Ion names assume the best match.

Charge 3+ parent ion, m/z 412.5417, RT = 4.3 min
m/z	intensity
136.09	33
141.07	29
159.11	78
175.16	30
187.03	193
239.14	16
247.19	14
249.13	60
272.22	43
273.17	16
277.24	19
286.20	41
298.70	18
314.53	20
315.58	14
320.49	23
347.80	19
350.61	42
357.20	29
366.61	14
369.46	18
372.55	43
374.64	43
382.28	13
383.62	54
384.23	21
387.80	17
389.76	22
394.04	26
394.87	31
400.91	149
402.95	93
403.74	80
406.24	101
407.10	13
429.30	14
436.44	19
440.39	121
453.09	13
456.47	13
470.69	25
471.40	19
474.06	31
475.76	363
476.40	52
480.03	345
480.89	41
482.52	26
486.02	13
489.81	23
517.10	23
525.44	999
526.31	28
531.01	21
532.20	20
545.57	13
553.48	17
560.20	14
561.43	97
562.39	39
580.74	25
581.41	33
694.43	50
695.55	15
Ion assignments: 175.16 (y1+ +R); 272.22 (y2+ +P); 440.39 (y7++); 475.76 (y8++ +A); 525.44 (y9++ +V); 187.03 (b2+ +GE); 286.20 (b3+ +V); 357.20 (b4+ +A); 159.11 (a2+)
Match: GEVALHNNEPR - 99%
Molecular formula: C51H82N18O18; Calculated monoisotopic mass: 1234.6054 Da; Precursor error: -1.8 ppm; Share of listed intensity explained: 48%; Protein's organism: Trypanosoma brucei

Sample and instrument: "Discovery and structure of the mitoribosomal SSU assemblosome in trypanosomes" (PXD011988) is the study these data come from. Species sampled: Trypanosoma brucei brucei TREU927. Conditions of this sample: strain: TREU927; material: affinity-purified mitoribosomal small subunit assembly intermediate. Cleaved with trypsin. Measured on LTQ Orbitrap Elite. Fragment masses are of low resolution, good to about 0.5 m/z.